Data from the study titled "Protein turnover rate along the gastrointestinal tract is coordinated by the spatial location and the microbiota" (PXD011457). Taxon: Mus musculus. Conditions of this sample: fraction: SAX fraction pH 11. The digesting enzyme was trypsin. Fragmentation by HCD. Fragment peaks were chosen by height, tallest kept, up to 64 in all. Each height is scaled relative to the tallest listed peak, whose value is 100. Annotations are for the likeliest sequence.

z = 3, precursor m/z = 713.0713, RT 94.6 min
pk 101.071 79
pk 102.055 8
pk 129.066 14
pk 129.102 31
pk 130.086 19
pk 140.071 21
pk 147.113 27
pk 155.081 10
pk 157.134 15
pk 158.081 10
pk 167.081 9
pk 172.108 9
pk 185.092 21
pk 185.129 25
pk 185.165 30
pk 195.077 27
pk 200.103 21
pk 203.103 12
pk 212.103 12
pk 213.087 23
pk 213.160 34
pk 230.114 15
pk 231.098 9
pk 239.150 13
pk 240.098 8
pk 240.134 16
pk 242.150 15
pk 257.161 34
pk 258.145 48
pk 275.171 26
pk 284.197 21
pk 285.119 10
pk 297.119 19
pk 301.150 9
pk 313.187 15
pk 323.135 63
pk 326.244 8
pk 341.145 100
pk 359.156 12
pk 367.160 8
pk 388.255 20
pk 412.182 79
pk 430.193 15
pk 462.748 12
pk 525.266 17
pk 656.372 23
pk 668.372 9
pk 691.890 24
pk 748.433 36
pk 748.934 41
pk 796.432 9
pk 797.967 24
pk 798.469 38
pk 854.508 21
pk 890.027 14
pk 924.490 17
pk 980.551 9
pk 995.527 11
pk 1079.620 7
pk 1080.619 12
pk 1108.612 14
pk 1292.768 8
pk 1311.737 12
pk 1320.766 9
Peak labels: 147.113 y1 +K | 275.171 y2 +Q | 388.255 y3 +I | 1311.737 y11 | 656.372 y11++ | 691.890 y12++ +A | 748.433 y13++ +L | 797.967 y14++ +V | 854.508 y15++ +L | 890.027 y16++ +A | 231.098 b2 +ET | 359.156 b3 +Q | 430.193 b4 +A | 129.102 y1-H2O | 130.086 y1-NH3 | 257.161 y2-H2O | 258.145 y2-NH3 | 213.087 b2-H2O | 341.145 b3-H2O | 412.182 b4-H2O | 525.266 b5-H2O | 102.055 a1 | 203.103 a2 | 157.134 internal AL-CO | 172.108 internal QA-CO | 185.129 internal AL | 185.165 internal LV-CO | 200.103 internal QA | 212.103 internal TQ-H2O | 213.160 internal LV | 230.114 internal TQ | 242.150 internal QI | 284.197 internal ALV | 301.150 internal TQA | 313.187 internal QAL | 326.244 internal LVL | 668.372 internal PTRELA | 101.071 Q immonium | 748.934 y13++ isotope | 798.469 y14++ isotope
Proposed peptides:
  ETQALVLAPTRELAQQIQK: firm, 99%
Modifications: none
Elemental formula: C93H161N27O30
Error: +0.8 ppm
Bond coverage: 10 of 18
From protein: Eukaryotic initiation factor 4A-II (Eif4a2, P10630)
Taxon: Mus musculus
Stretches of unproven order: E1-T2, P9-Q16